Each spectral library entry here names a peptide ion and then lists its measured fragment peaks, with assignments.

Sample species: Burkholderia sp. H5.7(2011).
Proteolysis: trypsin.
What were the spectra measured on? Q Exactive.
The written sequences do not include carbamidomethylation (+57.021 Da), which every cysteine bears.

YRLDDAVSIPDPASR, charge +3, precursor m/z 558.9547
120.0811 15
129.1024 11
136.0752 3 imm. Y
141.1021 7 int PA-CO
143.1173 3
145.0599 3
147.1119 3
157.1330 6
158.0916 3 y1-NH3
169.0974 10 int PA
173.1288 9 int SI-CO
175.1192 12 y1
177.1024 6
183.1494 7
185.0916 7 int PD-CO
185.1274 3
187.1066 3 int VS
201.1225 5 int SI
209.0365 2
213.0870 10 int PD
215.6226 4 y4^2+
216.0983 9
218.1484 3
230.1484 5
258.1430 3 int AVS
284.1252 7 int DPA
321.6632 12 y6^2+
353.6800 3
355.1951 4
413.2101 5 y4-NH3
430.2405 100 y4
432.7769 3
444.2902 8
513.2684 3
541.3102 5
545.2589 5 y5
548.2794 5 b4
642.3198 50 y6
663.3107 17 b5
672.3486 13
673.8778 3
697.4110 4
710.3831 4
734.3462 24 b6
735.3312 8
758.4519 5
761.3831 4
771.4257 6
803.3658 5
805.4232 5 a7
833.4102 9 b7
836.4524 12
842.4307 7 y8
859.4432 6
892.4527 5 a8
902.4332 36 b8-H2O
920.4455 19 b8
949.5248 6
963.5791 8
964.5610 6
1003.5364 3
1005.5401 9 a9
1006.5197 4
1033.5120 4 b9
Match probability: 99%

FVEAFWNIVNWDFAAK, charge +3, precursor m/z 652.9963
136.0756 14
147.1132 12 y1
159.0922 62 imm. W
173.1289 34
175.1188 12
185.1653 12
208.8540 41
219.1125 10 int AF
219.1499 69 a2
247.1446 32 b2
301.1279 36 int WN
303.6643 15
348.1554 12 int EAF
436.2551 30 y4
447.2235 32 b4
448.1975 10 int FWN
551.2801 14 y5
594.2892 14 b5
646.3444 11
647.3079 15 precursor-NH3^3+
706.3792 17
737.3575 35 y6
851.4031 100 y7
878.9316 19
894.4066 17 b7
950.4840 65 y8
951.4717 17
Match probability: 99%

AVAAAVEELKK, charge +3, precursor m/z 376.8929
84.0449 6 imm. E-H2O
84.0813 15 imm. K-NH3
86.0970 28 imm. L/I
101.0712 3
102.0551 4 imm. E
110.0715 4
115.0868 36 int AA-CO
120.0809 6
129.0918 1
129.1023 30 y1-H2O
129.1132 1
130.0865 5 y1-NH3
136.0756 3
143.0816 34 int AA
143.1179 100 a2
147.1128 12 y1
169.0976 6
171.1127 32 b2
173.1291 1
175.1197 6
197.1282 4
201.1225 1 int VE-CO
203.1021 1
214.1184 15 int AAA
218.1494 2
229.1182 4 int VE
242.1527 4 b3
242.1855 6 int LK
257.1967 1 y2-H2O
259.0915 3 int EE
275.2080 9 y2
285.1906 3 a4
288.2013 1
300.1555 1 int AVE
303.6540 1
303.6880 1
313.1869 3 b4
358.1603 4 int VEE
360.1981 7
372.1759 3 int EEL
373.2259 3 y6^2+
373.7269 3
386.2375 3
388.2906 6 y3
408.7451 6 y7^2+
409.2452 6 y7^2+ M+1
416.2522 6
429.1968 6 int AVEE
444.2626 5 y8^2+
444.7645 6
471.2459 1 int VEEL
473.2838 3
480.2782 3
499.3192 1 y4-H2O
504.2751 1
517.3364 6 y4
524.2615 4
542.2805 1
561.3122 3
628.3682 4 y5-H2O
646.3759 20 y5
745.4440 14 y6
816.4807 15 y7
887.5104 4 y8
Match probability: 99%

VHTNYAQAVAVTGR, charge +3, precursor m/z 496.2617
110.0712 7 imm. H
129.1028 8
136.0753 21 imm. Y
143.1177 9 int AV-CO
147.1119 5
158.0914 6 y1-NH3
171.1124 8 int AV
175.1186 22 y1
208.3707 26
232.1412 5 y2
294.1491 7
316.1609 5 y3-NH3
333.1873 20 y3
343.6658 18 b6^2+
432.2539 35 y4
443.2125 7 b8^2+
452.2213 6 b4
503.2897 100 y5
602.3597 36 y6
615.2876 37 b5
673.3979 27 y7
686.3231 33 b6
801.4613 6 y8
814.3831 21 b7
885.4103 27
Match probability: 99%